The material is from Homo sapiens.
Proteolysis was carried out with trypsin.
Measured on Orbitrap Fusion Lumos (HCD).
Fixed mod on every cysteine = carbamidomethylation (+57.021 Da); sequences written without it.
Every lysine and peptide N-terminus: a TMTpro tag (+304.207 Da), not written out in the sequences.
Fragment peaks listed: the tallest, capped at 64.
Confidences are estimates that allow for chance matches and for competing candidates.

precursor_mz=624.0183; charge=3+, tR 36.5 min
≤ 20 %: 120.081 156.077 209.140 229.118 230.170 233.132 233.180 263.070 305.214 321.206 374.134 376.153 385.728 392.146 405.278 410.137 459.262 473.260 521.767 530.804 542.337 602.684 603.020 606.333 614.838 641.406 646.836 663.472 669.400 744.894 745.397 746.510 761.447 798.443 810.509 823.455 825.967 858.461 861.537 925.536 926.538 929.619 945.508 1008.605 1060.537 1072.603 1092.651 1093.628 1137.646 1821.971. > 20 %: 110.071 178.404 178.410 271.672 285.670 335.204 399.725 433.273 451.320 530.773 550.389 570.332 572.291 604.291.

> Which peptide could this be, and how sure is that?
QHVEFDM(+15.99)LVK [almost certain, 99%]

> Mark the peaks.
y1	451.320
y2	550.389
y3	663.472
y4	810.509
y5	925.536
y6	1072.603
b1	433.273
b2	570.332
b2 2+	285.670
b3	669.400
b3 2+	335.204
b4	798.443
b4 2+	399.725
b5	945.508
b5 2+	473.260
b6	1060.537
b6 2+	530.773
b7 2+	604.291
y4-CH4SO	746.510
y5-CH4SO	861.537
y6-CH4SO	1008.605
y7-CH4SO	1137.646
b6-H2O 2+	521.767
a1	405.278
a2	542.337
a3	641.406
parent-CH4SO 3+	602.684
VE internal	229.118
DM(+15.99) internal	263.070
EFD-H2O internal	374.134
DM(+15.99)L internal	376.153
EFD internal	392.146
FDM(+15.99) internal	410.137
imm(H)	110.071
imm(F)	120.081
whole tag	305.214
parent-CH4SO 3+ isotope	603.020

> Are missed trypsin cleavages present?
No.

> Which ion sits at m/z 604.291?
At m/z 604.291 the ion is b7 2+, which denotes the first 7 residues (QHVEFDM), charge 2+.